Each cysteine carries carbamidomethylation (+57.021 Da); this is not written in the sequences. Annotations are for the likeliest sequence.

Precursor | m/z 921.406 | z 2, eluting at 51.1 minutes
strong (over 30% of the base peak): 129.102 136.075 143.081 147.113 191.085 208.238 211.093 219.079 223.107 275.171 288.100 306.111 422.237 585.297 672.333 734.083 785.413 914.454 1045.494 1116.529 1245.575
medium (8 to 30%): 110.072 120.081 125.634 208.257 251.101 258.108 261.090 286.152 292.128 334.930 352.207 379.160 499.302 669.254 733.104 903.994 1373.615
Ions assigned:
- 120.081: Imm-F
- 129.102: y1-H2O
- 136.075: Imm-Y
- 147.113: y1
- 191.085: a2
- 219.079: b2
- 223.107: SY-CO internal
- 251.101: SY internal
- 258.108: QE internal
- 261.090: ME internal
- 275.171: y3
- 288.100: b3-H2O
- 292.128: YQ internal
- 306.111: b3
- 379.160: SYQ internal
- 422.237: y4
- 585.297: y5
- 672.333: y6
- 785.413: y7
- 914.454: y8
- 1045.494: y9
- 1116.529: y10
- 1245.575: y11
- 1373.615: y12
ID: SMSYQEAMELSYFGAK (confidence 99%)
Molecular formula: C81H120N18O27S2

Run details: The digestion used trypsin. Mass spectrometer: Q Exactive. Fragmentation method: HCD.